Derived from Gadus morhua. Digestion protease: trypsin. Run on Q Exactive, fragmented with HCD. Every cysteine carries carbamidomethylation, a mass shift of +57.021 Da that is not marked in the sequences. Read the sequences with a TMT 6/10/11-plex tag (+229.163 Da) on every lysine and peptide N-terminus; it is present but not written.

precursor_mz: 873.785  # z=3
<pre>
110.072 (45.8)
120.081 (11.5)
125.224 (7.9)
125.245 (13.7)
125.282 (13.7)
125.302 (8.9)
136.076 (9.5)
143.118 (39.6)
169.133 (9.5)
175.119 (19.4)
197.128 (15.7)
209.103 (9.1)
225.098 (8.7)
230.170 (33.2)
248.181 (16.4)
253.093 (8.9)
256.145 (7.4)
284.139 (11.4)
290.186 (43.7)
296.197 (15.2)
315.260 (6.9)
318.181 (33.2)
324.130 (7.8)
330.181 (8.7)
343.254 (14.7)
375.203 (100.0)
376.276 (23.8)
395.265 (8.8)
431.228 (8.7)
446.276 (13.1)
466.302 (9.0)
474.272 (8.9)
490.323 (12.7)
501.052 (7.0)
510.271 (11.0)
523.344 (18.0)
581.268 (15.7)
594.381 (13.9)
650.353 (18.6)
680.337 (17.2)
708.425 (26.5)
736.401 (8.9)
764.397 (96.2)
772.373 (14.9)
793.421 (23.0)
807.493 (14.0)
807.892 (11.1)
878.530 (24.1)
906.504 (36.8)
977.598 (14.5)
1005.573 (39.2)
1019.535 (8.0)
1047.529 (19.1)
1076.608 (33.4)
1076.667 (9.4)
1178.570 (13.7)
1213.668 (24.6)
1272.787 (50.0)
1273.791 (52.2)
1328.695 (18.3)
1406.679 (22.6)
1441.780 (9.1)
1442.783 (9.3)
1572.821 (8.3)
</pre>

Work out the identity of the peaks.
{"y1 +R": 175.119, "y5": 581.268, "y6 +V": 680.337, "y7 +L": 793.421, "y8 +L": 906.504, "y9 +V": 1005.573, "y10 +A": 1076.608, "y11 +H": 1213.668, "y12 +D": 1328.695, "y13 +I": 1441.780, "y14 +M": 1572.821, "b1 +I": 343.254, "b2 +F": 490.323, "b3 +C": 650.353, "b4 +N": 764.397, "b6 +PW": 1047.529, "b7 +M": 1178.570, "b9 +ID": 1406.679, "b10(2+) +H": 772.373, "b11(2+) +A": 807.892, "a1": 315.260, "a4": 736.401, "a6": 1019.535, "internal-HA": 209.103, "internal-DH-CO": 225.098, "internal-DH": 253.093, "internal-PW-CO": 256.145, "internal-PW": 284.139, "internal-DHA": 324.130, "Imm-H": 110.072, "Imm-F": 120.081, "Imm-Y": 136.076, "intact tag": 230.170, "y13 13C": 1442.783}

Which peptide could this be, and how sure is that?
IFCNPWMIDHAVLLVGYGER, 99%

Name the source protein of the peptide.
Cathepsin F (ctsf, A0A8C4ZZ23), residues 414 to 433.

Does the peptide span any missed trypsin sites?
Zero.